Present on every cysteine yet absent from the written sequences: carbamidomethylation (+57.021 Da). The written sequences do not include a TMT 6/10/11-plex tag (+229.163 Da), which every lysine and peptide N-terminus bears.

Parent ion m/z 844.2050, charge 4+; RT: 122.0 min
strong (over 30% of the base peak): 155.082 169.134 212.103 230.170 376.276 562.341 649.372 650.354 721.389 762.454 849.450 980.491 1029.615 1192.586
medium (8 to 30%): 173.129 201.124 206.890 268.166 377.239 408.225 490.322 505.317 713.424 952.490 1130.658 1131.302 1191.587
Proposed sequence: FICAQMPNPVLDSISIIDTPGILSGEK (prob. 0.99)
Elemental formula: C145[13C]8H251N33[15N]2O45S2
Monoisotopic mass: 3372.8079 Da
Error: -5.0 ppm
Explained intensity: 90%
Bonds covered: 14 of 26
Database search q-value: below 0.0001
Species: Danio rerio
Precursor neutral mass: 3372.791 Da
Order not fixed by the main ion series: P7-N8, P9-D18, P20-I22
Explained peaks: int PG at 155.08; int SI-CO at 173.13; int SI at 201.12; int PN at 212.10; cleaved tag at 230.17; int PGI at 268.17; y1 at 376.28; b1 at 377.24; int PNPV at 408.23; b2 at 490.32; y2 at 505.32; y3 at 562.34; y4 at 649.37; b3 at 650.35; b4 at 721.39; y5 at 762.45; b5 at 849.45; a6 at 952.49; b6 at 980.49; y8 at 1029.62; y9 at 1130.66; b8 at 1191.59

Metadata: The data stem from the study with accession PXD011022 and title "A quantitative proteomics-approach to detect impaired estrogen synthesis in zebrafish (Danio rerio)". Derived from Danio rerio. Sample details: material: testis; time: 21 days exposure. The peptides come from proteins digested with trypsin. Acquisition was done on Q Exactive.